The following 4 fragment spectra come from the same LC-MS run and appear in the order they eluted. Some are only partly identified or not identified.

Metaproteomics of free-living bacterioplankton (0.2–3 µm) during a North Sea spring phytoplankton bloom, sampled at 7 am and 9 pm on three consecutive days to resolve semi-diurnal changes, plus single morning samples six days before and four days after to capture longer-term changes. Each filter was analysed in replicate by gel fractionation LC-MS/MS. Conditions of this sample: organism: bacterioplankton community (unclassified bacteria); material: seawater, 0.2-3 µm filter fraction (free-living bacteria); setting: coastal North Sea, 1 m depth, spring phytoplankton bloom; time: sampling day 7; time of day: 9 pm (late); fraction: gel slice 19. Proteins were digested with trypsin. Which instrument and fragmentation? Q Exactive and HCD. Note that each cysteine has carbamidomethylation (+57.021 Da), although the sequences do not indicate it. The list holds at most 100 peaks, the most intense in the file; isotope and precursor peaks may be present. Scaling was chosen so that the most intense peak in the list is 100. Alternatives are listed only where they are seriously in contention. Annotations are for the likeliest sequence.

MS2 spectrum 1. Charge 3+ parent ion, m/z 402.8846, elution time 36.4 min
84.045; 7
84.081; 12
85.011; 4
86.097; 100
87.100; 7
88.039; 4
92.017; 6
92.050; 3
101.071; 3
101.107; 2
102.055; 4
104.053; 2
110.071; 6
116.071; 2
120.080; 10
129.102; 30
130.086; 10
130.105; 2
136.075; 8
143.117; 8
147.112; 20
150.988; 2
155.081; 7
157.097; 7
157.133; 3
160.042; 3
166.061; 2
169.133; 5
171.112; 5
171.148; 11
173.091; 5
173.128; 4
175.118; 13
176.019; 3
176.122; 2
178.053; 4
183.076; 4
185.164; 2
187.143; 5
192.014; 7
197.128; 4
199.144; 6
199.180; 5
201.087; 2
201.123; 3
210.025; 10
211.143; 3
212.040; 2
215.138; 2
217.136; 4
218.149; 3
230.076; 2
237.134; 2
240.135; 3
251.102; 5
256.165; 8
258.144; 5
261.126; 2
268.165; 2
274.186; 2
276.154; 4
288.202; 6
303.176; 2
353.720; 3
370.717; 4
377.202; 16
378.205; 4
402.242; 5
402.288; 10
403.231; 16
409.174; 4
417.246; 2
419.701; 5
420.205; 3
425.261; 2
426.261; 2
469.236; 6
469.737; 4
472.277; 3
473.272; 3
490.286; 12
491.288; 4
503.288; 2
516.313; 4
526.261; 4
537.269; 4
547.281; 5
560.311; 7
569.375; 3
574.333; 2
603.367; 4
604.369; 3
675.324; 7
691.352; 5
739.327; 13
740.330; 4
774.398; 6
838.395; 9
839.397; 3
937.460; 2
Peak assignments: no ion series assigned
Best hit: unassigned

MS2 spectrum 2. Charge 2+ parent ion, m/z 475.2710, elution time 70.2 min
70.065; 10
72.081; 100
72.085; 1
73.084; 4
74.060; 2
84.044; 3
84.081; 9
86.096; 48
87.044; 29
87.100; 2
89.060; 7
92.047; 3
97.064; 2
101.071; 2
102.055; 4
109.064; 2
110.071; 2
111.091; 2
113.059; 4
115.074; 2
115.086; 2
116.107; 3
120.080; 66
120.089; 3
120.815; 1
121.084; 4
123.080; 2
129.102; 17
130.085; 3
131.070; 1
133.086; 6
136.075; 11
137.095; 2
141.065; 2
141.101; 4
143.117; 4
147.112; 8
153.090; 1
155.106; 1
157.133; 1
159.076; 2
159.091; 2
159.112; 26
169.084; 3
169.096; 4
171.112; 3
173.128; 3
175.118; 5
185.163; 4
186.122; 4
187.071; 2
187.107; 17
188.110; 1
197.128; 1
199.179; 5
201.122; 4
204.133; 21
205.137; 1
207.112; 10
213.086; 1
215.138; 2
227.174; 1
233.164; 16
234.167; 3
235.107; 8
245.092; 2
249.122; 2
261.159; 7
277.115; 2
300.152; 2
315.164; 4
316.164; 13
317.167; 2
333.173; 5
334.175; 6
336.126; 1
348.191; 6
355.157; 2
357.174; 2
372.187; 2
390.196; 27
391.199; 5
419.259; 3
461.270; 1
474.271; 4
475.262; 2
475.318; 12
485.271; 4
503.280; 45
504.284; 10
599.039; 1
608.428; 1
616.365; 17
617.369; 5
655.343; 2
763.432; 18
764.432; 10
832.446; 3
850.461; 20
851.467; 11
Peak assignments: no ion series assigned
Best hit: no confident match

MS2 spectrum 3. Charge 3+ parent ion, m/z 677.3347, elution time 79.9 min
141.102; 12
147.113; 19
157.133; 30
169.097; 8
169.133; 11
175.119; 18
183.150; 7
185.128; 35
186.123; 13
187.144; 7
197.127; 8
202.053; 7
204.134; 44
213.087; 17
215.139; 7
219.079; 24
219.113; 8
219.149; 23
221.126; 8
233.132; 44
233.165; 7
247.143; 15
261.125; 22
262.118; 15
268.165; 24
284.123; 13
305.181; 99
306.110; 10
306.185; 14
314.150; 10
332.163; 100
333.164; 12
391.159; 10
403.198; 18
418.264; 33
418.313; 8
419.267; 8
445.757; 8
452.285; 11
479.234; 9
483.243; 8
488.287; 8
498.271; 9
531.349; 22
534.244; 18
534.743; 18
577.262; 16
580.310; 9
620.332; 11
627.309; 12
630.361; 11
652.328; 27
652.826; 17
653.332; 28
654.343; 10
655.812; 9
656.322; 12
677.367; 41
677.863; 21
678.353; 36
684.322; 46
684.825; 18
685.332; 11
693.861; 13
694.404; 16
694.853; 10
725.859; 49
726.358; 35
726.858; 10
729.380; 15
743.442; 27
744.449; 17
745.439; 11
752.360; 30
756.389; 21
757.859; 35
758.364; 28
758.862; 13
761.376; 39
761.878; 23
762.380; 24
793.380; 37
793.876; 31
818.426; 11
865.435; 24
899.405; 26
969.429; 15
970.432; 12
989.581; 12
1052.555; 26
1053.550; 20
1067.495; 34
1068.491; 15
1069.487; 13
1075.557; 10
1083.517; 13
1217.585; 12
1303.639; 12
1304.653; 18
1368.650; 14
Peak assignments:
147.113 y1 +K
204.134 y2 +G
305.181 y3 +T
418.264 y4 +L
531.349 y5 +L
627.309 y10++
655.812 y11++ +G
684.322 y12++ +G
757.859 y13++ +F
793.380 y14++ +A
185.128 b2 +LA
332.163 b3 +M(ox)
186.123 y2-H2O
268.165 b3-CH4SO
314.150 b3-H2O
452.285 b5-CH4SO
498.271 b5-H2O
157.133 a2
262.118 internal FGG
403.198 internal AM(ox)IA
479.234 internal M(ox)IAF
306.185 y3 13C
333.164 b3 13C
419.267 y4 13C
684.825 y12++ 13C
685.332 y12++ 13C2
758.364 y13++ 13C
758.862 y13++ 13C2
793.876 y14++ 13C
Best hit: LAM(ox)IAFGGMM(diox)QHYLLTGK, 55% or LAM(ox)IAFGGM(diox)MQHYLLTGK, 30%
The site of the modification is ambiguous.

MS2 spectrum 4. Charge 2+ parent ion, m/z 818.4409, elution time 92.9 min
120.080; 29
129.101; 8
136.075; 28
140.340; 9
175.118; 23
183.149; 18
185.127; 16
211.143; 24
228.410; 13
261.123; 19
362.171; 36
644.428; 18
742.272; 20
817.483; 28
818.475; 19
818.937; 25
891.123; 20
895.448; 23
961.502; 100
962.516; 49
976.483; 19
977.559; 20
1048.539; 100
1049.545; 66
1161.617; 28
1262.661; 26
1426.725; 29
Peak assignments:
175.118 y1 +R
961.502 y8
1048.539 y9 +S
1161.617 y10 +L
211.143 b2 +LP
1262.661 b11
183.149 a2
185.127 internal LA
261.123 internal PY
362.171 internal PYT
136.075 imm Y
1049.545 y9 13C
Best hit: LPYTLSPE(me)YLAAQR, 35%